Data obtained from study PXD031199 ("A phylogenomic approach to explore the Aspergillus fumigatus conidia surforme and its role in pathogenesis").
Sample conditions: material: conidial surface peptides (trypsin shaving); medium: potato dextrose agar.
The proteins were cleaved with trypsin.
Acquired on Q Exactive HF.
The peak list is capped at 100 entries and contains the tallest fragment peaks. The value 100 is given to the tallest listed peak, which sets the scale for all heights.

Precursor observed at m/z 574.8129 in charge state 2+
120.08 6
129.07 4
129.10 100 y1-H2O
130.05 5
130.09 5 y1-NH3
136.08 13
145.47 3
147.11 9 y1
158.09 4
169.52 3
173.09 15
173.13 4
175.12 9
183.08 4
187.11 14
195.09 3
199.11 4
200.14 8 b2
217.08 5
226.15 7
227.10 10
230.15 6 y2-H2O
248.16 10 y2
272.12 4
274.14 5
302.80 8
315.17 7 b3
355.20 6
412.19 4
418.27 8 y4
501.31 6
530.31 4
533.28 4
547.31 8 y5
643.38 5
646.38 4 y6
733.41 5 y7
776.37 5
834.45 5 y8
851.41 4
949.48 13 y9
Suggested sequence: AKDTSVEGLTK
Confidence: confident, 99%
Runners-up: n/a
Modifications: none; Error: +2.4 ppm; Share of listed intensity explained: 52%; Order not fixed by the main ion series: A1-K2, G8-L9